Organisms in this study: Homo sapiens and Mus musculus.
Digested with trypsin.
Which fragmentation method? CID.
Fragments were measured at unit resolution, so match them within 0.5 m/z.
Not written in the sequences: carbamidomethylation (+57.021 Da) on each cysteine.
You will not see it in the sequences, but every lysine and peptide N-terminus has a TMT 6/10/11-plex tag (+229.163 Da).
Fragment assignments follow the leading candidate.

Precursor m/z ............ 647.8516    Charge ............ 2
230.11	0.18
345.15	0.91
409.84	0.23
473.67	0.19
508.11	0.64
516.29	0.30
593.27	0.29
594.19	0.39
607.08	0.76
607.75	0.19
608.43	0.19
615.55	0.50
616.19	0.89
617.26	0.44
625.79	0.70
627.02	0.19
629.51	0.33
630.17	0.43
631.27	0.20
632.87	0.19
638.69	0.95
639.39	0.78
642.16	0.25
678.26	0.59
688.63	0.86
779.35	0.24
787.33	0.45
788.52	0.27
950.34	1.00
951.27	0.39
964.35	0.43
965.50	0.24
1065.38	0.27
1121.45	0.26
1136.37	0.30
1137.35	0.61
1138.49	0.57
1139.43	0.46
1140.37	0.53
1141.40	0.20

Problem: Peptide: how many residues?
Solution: 10 residues in total.

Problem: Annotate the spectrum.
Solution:
m/z 516.29: y5
m/z 617.26: y6 +T
m/z 787.33: y8 +VA
m/z 950.34: y9 +Y
m/z 345.15: b1 +D
m/z 508.11: b2 +Y
m/z 607.08: b3 +V
m/z 678.26: b4 +A
m/z 779.35: b5 +T
m/z 964.35: b7 +GQ
m/z 638.69: p-H2O^2
m/z 788.52: y8 13C
m/z 951.27: y9 13C
m/z 965.50: b7 13C

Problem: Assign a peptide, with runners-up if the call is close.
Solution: DYVATGQVGR
Match probability: 99%